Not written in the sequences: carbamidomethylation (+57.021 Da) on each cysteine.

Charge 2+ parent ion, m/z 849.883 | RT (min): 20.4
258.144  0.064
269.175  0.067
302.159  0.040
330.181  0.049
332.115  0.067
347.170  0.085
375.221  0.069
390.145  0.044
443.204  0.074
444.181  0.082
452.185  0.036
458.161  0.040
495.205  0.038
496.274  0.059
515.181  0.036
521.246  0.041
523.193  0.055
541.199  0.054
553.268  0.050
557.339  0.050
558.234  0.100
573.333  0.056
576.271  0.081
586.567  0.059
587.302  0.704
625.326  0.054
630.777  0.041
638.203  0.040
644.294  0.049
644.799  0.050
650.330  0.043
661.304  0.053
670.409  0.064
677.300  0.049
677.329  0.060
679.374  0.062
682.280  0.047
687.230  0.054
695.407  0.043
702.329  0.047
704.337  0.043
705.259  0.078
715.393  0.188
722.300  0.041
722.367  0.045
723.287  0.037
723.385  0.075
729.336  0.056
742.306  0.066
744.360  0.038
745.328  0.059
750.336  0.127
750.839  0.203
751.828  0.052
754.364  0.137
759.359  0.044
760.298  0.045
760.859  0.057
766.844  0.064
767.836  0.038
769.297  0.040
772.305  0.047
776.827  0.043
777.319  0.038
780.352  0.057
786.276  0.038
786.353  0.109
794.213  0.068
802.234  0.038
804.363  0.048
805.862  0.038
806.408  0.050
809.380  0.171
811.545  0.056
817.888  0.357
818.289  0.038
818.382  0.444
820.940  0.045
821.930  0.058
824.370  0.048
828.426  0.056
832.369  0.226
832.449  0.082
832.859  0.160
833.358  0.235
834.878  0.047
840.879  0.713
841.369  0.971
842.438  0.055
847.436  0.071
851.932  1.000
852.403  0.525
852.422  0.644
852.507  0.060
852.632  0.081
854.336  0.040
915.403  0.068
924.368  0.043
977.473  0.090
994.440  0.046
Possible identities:
  QAFNNM[Oxidation]MMKPDVEK: very strong, 99%
Molecular formula: C71H115N19O23S3
Explained intensity: 36%
Bonds covered: 7 of 13
Measured neutral mass: 1697.751 Da
Stretches of unproven order: Q1-A2, N4-M6, P10-D11, V12-E13
Fragment matches: 841.369 -> parent-NH3^2+; 840.879 -> parent-H2O^2+; 587.302 -> y5; 817.888 -> parent-CH4SO^2+; 750.839 -> y12^2+ isotope; 715.393 -> y6; 750.336 -> y12^2+; 558.234 -> b5-NH3; 977.473 -> y8; 347.170 -> b3; 444.181 -> b4-NH3; 705.259 -> b6-NH3; 443.204 -> b4-H2O; 375.221 -> y3; 258.144 -> y2-H2O; 828.426 -> y7-H2O; 523.193 -> internal-FNNM[Oxidation]; 776.827 -> b13^2+

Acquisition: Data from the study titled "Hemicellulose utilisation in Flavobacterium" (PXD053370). The biological source of the sample is Flavobacterium sp. F52. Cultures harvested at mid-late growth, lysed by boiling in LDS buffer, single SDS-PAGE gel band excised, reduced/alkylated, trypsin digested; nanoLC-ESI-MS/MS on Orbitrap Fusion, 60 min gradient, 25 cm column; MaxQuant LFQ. Experimental condition: strain: DSM2064 (UW101); material: whole cells; medium: minimal A medium with xyloglucan. The protein sample was treated with trypsin for digestion. Acquisition was done on Orbitrap Fusion.